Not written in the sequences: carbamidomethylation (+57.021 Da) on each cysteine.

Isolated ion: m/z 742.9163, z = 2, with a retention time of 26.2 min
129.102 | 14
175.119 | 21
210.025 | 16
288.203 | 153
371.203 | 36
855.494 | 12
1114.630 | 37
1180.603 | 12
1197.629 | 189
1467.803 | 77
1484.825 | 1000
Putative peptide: RVDMKPLLEDIR
Confidence in the match: fairly high
Elemental formula: C64H113N19O19S | Cleavages seen: 4 of 11 | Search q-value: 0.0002 | Protein match: WH2 motif domain containing protein (ACA1_127630, L8GE17) | Position in protein: 147-158 | Taxon: Acanthamoeba castellanii | Observed mass: 1483.818 Da | Stretches of unproven order: R1-D3, M4-K5, P6-D10
Fragment assignments: 1484.825 is precursor, 1197.629 is b10, 288.203 is y2, 1114.630 is y9, 371.203 is b3, 175.119 is y1, 1180.603 is b10-17, 855.494 is y7

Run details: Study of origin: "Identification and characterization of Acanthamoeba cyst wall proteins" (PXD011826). The sample originates from Acanthamoeba castellanii str. Neff. Sample details: strain: Neff; material: purified mature cyst walls. Protein cleavage by trypsin.